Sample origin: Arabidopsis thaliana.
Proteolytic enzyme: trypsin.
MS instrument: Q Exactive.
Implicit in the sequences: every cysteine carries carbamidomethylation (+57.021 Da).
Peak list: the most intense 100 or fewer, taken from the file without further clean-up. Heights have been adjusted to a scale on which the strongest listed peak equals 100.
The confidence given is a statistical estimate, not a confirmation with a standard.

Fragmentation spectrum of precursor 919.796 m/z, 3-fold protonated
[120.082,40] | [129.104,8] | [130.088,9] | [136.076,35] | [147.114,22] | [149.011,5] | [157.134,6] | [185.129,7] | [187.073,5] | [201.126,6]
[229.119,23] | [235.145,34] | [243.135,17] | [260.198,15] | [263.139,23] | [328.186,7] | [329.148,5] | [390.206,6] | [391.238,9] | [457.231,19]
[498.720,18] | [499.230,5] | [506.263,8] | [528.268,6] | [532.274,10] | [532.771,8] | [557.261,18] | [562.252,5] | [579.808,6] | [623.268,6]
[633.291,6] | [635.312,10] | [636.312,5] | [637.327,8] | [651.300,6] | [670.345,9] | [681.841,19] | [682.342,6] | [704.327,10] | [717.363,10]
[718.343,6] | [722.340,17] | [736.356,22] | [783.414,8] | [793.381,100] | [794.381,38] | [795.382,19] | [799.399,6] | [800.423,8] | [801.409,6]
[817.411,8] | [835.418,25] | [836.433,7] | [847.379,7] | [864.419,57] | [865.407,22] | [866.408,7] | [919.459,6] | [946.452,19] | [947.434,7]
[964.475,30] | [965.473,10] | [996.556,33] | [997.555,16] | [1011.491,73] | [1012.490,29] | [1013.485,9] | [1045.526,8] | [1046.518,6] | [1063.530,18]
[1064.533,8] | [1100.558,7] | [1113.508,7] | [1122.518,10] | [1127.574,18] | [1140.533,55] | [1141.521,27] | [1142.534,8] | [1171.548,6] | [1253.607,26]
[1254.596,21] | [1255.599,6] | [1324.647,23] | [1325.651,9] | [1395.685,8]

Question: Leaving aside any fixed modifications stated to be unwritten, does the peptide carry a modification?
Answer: No, none.

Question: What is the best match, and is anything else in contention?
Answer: VYTESAAIEVLDAAALEFAGTEDMIK (0.99)

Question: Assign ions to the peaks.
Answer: {"120.082": "imm(F)", "129.104": "y1-H2O", "130.088": "y1-NH3", "136.076": "imm(Y)", "147.114": "y1", "157.134": "internal AI-CO", "185.129": "internal AI", "187.073": "internal DA", "201.126": "internal EV-CO", "229.119": "internal EV", "235.145": "a2", "243.135": "internal IE", "260.198": "y2", "263.139": "b2", "328.186": "internal VLD", "329.148": "internal DAAA", "390.206": "internal LEF", "391.238": "y3", "457.231": "internal EVLD", "506.263": "y4", "562.252": "b5-H2O", "633.291": "b6-H2O", "635.312": "y5", "636.312": "y5 iso1", "651.300": "b6", "704.327": "b7-H2O", "718.343": "y6-H2O", "722.340": "b7", "736.356": "y6", "793.381": "y7", "794.381": "y7 iso1", "795.382": "y7 iso2", "817.411": "b8-H2O", "835.418": "b8", "847.379": "y8-NH3", "864.419": "y8", "946.452": "b9-H2O", "964.475": "b9", "965.473": "b9 iso1", "1011.491": "y9", "1012.490": "y9 iso1", "1013.485": "y9 iso2", "1045.526": "b10-H2O", "1063.530": "b10", "1064.533": "b10 iso1", "1122.518": "y10-H2O", "1140.533": "y10", "1253.607": "y11", "1324.647": "y12", "1325.651": "y12 iso1", "1395.685": "y13"}

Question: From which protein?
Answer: Leucine aminopeptidase (LKHA4, Q9FY49), residues 231 to 256 (not unique: other genes encoding it, 3).

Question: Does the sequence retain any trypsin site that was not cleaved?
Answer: Missed sites: 0.

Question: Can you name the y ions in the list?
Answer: y1, y2, y3, y4, y5, y6, y7, y8, y9, y10, y11, y12 and y13.